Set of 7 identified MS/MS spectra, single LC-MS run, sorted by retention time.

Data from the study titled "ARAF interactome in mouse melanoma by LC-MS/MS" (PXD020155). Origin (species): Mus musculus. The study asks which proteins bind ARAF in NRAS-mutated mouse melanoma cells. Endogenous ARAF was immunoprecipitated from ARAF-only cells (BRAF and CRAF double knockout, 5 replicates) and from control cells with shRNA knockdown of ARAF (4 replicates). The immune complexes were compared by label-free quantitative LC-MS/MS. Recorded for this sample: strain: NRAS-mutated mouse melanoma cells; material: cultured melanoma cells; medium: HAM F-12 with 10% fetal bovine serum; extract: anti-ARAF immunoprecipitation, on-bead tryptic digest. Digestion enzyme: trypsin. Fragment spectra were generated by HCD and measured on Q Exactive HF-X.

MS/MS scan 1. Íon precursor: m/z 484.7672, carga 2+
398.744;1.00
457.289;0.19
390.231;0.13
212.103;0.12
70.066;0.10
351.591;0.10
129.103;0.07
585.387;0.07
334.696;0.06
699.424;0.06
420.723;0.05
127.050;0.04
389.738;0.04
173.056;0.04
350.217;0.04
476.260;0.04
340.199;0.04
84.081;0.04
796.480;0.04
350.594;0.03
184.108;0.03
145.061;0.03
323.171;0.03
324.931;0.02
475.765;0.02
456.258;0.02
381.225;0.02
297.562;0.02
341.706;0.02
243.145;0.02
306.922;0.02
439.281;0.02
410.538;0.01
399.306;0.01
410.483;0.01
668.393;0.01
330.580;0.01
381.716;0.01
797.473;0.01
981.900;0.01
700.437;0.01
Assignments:
70.07	imm. P
84.08	imm. K-NH3
129.10	y1-H2O
145.06	a2
173.06	b2
184.11	PN-CO internal
212.10	PN internal
243.15	NK internal
340.20	PNK internal
341.71	y6-NH3++
350.22	y6++
390.23	y7-NH3++
398.74	y7++
439.28	y4-H2O
456.26	y8++
457.29	y4
475.77	prec-H2O++
476.26	prec-NH3++
585.39	y5
699.42	y6
796.48	y7
Match: GDPNKPRGK
ID confidence: 99%
Mass error: -0.1 ppm | Share of listed intensity explained: 80% | Protein: High mobility group protein B2 (Hmgb2, P30681) | Observed mass: 967.520 Da

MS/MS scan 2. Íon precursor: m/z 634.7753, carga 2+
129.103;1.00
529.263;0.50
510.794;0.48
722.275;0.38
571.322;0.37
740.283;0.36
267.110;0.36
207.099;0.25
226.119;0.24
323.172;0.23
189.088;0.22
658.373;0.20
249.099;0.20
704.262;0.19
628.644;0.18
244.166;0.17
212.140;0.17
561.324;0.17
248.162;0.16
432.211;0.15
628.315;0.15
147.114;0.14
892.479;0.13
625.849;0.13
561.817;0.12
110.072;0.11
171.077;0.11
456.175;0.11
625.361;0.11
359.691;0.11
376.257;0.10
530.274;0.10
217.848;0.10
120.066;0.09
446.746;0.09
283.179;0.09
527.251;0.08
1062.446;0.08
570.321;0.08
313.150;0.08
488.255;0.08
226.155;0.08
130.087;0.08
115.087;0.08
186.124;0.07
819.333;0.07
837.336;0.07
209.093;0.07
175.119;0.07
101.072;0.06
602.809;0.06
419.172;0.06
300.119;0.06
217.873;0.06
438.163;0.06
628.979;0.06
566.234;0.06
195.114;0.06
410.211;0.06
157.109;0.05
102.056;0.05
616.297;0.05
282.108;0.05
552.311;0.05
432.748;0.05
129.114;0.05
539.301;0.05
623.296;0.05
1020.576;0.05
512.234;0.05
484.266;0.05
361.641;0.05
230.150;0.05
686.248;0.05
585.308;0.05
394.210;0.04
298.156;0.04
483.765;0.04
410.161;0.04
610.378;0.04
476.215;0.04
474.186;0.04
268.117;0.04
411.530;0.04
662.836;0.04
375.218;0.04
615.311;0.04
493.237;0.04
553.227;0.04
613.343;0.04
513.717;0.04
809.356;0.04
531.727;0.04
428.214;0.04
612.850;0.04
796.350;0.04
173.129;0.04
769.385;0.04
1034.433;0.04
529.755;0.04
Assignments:
101.07	imm. Q
102.06	a1
110.07	imm. H
120.07	y1
189.09	y2-H2O
207.10	y2
249.10	b2-H2O
267.11	b2
282.11	PDS-H2O internal
300.12	PDS internal
313.15	PQS internal
323.17	PPQ internal
361.64	b7-H2O++
410.16	b8-H2O++
419.17	b8++
432.21	y4
474.19	PDSSS internal
512.23	y5-NH3
529.26	y5
531.73	b10++
566.23	b11-H2O++
616.30	y6
722.28	b7-H2O
740.28	b7
819.33	b8-H2O
837.34	b8
1062.45	b10
Match: EHPDSSSPPQST
ID confidence: 99%
Mass error: +3.4 ppm | Share of listed intensity explained: 34% | Protein: Selenocysteine insertion sequence-binding protein 2-like (Secisbp2l, Q6A098) | Observed mass: 1267.536 Da

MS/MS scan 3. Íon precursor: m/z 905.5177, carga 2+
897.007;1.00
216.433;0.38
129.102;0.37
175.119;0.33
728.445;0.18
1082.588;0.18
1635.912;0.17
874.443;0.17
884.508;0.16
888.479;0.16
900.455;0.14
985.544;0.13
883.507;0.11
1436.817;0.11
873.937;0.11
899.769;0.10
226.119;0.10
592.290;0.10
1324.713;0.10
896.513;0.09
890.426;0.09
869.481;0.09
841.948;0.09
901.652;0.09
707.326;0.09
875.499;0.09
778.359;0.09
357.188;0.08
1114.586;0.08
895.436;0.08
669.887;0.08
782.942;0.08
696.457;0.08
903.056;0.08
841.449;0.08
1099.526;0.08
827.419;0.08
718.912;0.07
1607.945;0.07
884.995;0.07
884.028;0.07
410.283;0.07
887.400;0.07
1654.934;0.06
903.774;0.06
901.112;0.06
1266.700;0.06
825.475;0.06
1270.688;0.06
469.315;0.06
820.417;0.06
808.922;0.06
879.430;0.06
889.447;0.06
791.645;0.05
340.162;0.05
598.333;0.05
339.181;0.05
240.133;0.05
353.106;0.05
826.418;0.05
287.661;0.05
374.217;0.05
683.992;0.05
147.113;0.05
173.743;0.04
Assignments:
175.12	y1
240.13	b2-NH3
357.19	y3-NH3
374.22	y3
469.32	b4
598.33	b10++
696.46	b6
718.91	b13++
728.45	y7
782.94	b14++
896.51	prec-H2O++
897.01	prec-NH3++
985.54	y9
1082.59	b9
1114.59	y10
1266.70	b11
1270.69	y11
1324.71	y12-NH3
1436.82	b13
1635.91	b15
Match: KQLVAREQEIAAVQAR
ID confidence: 99%
Mass error: -0.7 ppm | Share of listed intensity explained: 42% | Protein: Ribosome-binding protein 1 (Rrbp1, Q99PL5) | Observed mass: 1809.021 Da

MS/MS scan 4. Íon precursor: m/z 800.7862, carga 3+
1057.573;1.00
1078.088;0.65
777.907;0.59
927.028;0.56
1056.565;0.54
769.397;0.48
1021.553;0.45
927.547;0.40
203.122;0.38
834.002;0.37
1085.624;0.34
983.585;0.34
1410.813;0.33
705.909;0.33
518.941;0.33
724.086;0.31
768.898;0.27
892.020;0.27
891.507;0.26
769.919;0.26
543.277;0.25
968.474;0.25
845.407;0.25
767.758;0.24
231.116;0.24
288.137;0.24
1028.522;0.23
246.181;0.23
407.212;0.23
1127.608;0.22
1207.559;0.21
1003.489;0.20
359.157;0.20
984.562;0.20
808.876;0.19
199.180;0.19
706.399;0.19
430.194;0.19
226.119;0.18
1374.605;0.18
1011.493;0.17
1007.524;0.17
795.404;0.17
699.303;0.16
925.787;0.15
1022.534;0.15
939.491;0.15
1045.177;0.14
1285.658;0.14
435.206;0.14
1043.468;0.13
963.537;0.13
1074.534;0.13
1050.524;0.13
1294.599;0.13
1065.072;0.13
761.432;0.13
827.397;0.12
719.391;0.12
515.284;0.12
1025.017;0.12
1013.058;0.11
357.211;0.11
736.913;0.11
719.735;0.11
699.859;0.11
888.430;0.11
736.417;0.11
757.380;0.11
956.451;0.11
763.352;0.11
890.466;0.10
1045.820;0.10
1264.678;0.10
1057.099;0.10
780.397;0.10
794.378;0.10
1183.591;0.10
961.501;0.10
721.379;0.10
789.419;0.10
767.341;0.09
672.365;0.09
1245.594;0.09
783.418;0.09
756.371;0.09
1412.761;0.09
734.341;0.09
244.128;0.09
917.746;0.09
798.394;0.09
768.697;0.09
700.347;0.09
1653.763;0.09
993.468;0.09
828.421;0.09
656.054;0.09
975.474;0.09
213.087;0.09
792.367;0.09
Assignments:
203.12	a2
226.12	VSG-H2O internal
231.12	b2
244.13	VSG internal
246.18	y2
288.14	b3
357.21	VSGI internal
407.21	a4
435.21	b4
705.91	y13++
724.09	y20+++
734.34	b7
761.43	y14-NH3++
767.76	y21+++
834.00	y15++
845.41	b8-NH3
891.51	y16++
927.03	y17++
983.59	y18++
1021.55	b19++
1057.10	y19++
1078.09	b20++
1085.62	y20++
1127.61	b21++
1410.81	y13
Match: VMGFLADKKPEQGQRVSGILVK
ID confidence: 90%
Mass error: +0.4 ppm | Share of listed intensity explained: 35% | Protein: Cleavage and polyadenylation specificity factor subunit 3 (Cpsf3, Q9QXK7) | Observed mass: 2399.337 Da

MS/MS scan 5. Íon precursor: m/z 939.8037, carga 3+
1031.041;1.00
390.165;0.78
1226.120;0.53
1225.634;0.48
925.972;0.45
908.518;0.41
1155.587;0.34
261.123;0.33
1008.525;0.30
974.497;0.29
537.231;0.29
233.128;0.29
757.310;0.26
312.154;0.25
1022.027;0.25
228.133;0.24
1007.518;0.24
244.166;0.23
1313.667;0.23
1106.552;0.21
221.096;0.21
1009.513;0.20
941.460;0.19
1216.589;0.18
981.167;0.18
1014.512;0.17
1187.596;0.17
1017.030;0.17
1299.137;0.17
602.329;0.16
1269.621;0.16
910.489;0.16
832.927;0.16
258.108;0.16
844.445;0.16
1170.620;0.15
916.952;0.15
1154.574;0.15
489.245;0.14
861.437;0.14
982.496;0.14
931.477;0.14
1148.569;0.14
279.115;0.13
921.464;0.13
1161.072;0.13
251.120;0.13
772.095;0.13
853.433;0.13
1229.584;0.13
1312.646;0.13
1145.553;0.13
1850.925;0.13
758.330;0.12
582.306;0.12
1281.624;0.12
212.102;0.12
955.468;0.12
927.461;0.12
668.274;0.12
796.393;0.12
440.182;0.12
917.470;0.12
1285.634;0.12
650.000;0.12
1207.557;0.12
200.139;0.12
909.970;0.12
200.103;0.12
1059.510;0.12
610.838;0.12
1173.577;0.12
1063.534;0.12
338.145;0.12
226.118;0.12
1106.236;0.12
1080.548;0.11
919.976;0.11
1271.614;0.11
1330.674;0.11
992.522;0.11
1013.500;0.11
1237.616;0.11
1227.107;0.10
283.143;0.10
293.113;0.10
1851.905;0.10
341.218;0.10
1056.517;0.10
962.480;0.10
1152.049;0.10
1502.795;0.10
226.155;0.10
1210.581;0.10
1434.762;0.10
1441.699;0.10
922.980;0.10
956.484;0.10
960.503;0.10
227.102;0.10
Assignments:
221.10	y2
338.15	b3
390.17	PYE internal
440.18	YEF internal
537.23	PYEF internal
668.27	PYEFM internal
757.31	y6
796.39	b14-NH3++
861.44	b15++
916.95	b16-H2O++
917.47	b16-NH3++
925.97	b16++
955.47	b8
974.50	b17++
1022.03	b18-H2O++
1031.04	b18++
1161.07	b20++
1216.59	b21-H2O++
1225.63	b21++
1269.62	b11
1299.14	b22++
1850.93	b16
Match: EAHFVRTNGKEPELLEPIPYEFMA
ID confidence: 90%
Mass error: +1.7 ppm | Share of listed intensity explained: 33% | Protein: Large ribosomal subunit protein eL21 (Rpl21, O09167) | Observed mass: 2816.389 Da

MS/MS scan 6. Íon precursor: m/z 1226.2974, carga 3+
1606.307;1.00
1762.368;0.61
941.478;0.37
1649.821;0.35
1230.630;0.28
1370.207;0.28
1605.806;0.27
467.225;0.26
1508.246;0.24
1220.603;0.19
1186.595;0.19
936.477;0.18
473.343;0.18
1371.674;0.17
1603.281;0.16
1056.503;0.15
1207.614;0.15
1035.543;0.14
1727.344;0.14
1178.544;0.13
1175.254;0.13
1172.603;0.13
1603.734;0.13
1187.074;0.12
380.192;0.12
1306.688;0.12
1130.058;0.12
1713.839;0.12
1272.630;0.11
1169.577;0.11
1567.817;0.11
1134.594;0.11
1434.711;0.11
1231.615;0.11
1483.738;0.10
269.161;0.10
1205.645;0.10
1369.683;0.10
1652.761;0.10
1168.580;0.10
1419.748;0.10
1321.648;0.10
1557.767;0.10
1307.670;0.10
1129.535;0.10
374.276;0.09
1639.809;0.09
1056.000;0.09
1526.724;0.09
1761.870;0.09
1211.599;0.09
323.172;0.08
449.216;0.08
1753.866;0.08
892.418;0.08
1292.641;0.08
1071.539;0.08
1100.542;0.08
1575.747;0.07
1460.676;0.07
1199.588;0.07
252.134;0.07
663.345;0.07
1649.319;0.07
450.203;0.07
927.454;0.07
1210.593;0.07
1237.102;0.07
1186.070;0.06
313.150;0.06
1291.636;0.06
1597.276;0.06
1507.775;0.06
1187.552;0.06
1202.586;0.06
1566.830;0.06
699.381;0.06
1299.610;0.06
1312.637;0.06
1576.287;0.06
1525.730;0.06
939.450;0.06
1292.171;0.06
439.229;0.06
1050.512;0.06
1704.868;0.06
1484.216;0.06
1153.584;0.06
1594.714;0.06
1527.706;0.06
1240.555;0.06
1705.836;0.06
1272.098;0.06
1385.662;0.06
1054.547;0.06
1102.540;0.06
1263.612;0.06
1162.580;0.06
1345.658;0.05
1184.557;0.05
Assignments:
252.13	b3
313.15	PQS internal
374.28	y3
380.19	b4
439.23	a5
449.22	b5-H2O
450.20	b5-NH3
467.23	b5
473.34	y4
663.35	b7
936.48	y9
939.45	b9
1035.54	y10
1056.00	b19++
1056.50	b19++ isotope
1129.54	b20++
1134.59	y11
1186.07	b21++
1205.65	y12
1220.60	prec-NH3+++
1263.61	b23-NH3++
1272.10	b23++
1291.64	y23++
1306.69	y13
1312.64	b24-H2O++
1321.65	b24++
1369.68	y25++
1419.75	y14
1434.71	b27-NH3++
1507.78	y27++
1566.83	y15
1597.28	y29-NH3++
1605.81	y29++
1606.31	y29++ isotope
1649.32	y30++
1704.87	y31-NH3++
1761.87	y32++
Match: GPPQSPVFEGVYNNSRMLHFLTAVVGSTCDVKVK
ID confidence: 90%
Mass error: +4.4 ppm | Share of listed intensity explained: 39% | Protein: Ataxin-2-like protein (Atxn2l, Q7TQH0) | Observed mass: 3675.870 Da

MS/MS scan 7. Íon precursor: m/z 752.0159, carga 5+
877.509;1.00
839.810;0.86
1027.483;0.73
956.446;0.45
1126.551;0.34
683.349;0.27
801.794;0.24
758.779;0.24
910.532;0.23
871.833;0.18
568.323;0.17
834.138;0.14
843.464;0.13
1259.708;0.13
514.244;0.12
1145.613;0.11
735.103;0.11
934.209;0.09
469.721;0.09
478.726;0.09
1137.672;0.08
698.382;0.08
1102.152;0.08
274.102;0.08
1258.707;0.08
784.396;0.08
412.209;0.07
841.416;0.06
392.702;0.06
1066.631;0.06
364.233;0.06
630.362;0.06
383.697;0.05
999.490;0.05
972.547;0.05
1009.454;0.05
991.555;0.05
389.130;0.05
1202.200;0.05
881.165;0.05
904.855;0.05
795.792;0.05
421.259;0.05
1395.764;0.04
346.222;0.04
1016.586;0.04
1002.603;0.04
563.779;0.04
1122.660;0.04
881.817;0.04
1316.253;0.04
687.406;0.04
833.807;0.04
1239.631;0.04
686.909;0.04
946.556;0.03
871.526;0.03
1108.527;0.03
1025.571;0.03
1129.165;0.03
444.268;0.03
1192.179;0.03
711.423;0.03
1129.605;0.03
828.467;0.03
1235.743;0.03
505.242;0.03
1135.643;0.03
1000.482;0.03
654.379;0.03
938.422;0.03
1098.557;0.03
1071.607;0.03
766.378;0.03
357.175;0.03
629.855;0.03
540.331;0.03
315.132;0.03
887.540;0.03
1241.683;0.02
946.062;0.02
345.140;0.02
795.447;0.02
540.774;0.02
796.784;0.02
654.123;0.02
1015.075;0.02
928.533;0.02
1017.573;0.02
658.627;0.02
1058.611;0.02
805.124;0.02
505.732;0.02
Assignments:
274.10	DTG internal
315.13	NEA internal
345.14	TGDA internal
346.22	b3-H2O
357.18	LNE internal
364.23	b3
383.70	b7-H2O++
389.13	DTGD internal
392.70	b7++
412.21	b8-H2O++
421.26	b4
444.27	y7++
469.72	b9-H2O++
478.73	b9++
505.24	b10-H2O++
514.24	b10++
540.33	a5
563.78	b11++
568.32	b5
629.86	y10++
683.35	b6
698.38	y11++
711.42	y17+++
735.10	y18+++
758.78	y19+++
766.38	b7-H2O
784.40	b7
801.79	y20+++
839.81	y21+++
841.42	b8
877.51	y22+++
887.54	y7
910.53	y23+++
934.21	y24+++
946.06	y15++
946.56	y15++ isotope
956.45	b9
972.55	y25+++
991.56	y26+++
999.49	a10
1002.60	y16++
1016.59	y8
1027.48	b10
1066.63	y17++
1098.56	a11
1102.15	y18++
1108.53	b11-H2O
1126.55	b11
1129.17	y19-NH3++
1137.67	y19++
1145.61	y9
1202.20	y20++
1239.63	b12
1241.68	y10-NH3
1258.71	y10
1395.76	y11
Match: HILGFDTGDAVLNEAAQILRLLHIEELRELQTK
ID confidence: 99%
Mass error: +1.6 ppm | Share of listed intensity explained: 81% | Protein: RNA transcription, translation and transport factor protein (RTRAF, Q9CQE8) | Observed mass: 3755.043 Da